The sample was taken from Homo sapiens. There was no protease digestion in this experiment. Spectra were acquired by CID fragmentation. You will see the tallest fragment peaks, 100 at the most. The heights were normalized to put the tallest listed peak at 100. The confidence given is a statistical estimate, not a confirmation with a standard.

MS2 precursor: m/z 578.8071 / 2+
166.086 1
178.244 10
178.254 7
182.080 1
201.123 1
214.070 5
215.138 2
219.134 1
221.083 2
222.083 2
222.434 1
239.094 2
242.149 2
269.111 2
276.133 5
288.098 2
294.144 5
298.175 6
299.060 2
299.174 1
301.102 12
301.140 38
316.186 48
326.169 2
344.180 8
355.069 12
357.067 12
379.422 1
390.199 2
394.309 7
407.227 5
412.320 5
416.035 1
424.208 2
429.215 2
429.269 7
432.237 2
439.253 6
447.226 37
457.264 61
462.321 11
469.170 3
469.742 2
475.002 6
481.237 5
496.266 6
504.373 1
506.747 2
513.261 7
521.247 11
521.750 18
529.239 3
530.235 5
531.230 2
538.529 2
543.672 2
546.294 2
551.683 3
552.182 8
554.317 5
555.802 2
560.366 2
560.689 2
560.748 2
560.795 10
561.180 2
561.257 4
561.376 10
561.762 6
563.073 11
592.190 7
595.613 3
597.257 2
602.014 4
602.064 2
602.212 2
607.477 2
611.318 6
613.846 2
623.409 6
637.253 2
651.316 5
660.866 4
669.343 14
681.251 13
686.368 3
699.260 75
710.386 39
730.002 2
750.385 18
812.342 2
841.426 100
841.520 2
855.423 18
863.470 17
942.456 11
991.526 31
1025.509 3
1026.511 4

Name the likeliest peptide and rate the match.
KTFSFVMPSL (98%)

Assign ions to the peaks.
201.123: y2-H2O
219.134: y2
298.175: y3-H2O
316.186: y3
429.215: y4-H2O
447.226: y4
469.742: b8 2+
513.261: b9 2+
546.294: y5
611.318: b5
710.386: b6
841.426: b7
1025.509: b9
Probable second peptide in the scan: KLYDMVLQF/2 at m/z 578.81, with y1 166.086, y2 294.144, y3 407.227, b5 651.316, b6 750.385, b7 863.470, b8 991.526